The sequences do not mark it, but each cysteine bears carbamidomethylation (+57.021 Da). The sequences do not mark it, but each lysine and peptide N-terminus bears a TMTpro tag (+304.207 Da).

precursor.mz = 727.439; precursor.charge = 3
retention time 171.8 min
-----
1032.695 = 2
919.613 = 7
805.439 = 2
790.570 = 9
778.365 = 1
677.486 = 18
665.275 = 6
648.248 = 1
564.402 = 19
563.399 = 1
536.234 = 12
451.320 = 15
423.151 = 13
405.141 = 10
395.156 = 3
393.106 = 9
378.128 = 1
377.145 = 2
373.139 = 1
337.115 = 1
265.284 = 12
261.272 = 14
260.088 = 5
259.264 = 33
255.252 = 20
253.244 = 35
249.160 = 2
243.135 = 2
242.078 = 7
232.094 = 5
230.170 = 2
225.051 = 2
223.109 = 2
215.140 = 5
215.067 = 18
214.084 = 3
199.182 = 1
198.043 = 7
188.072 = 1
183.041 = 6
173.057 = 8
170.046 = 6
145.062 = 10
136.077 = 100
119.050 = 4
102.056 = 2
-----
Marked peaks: 451.320 -> y1, 564.402 -> y2, 677.486 -> y3, 919.613 -> y5, 805.439 -> b5, 102.056 -> imm E
Likeliest peptide: ASVENLLTEIEILK (good, 90%)
Formula: C86[13C]14H172N18[15N]4O30 | Theoretical neutral mass: 2179.2961 Da | Share of listed intensity explained: 14% | Measured neutral mass: 2179.295 Da | Order taken from the database: A1-N5, L6-E9, I10-E11

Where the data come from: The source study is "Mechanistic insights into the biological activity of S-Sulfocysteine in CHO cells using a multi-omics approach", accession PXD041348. Organism: Cricetulus griseus. The study examines how S-sulfocysteine, a cysteine derivative used in feeds, is taken up and metabolized by antibody-producing CHO-K1 GS cells during a fed-batch process. Cells fed cysteine or S-sulfocysteine were sampled over culture days for metabolomics and TMT-based proteomics. These runs are high-pH fractions of one TMT-multiplexed day-10 proteome sample. Sample details: run type: fraction series; strain: CHO-K1 GS; material: cells; extract: tryptic peptides, high pH reversed-phase fraction; fraction: fraction 3. The proteins had been digested by trypsin. Acquisition instrument: timsTOF Pro.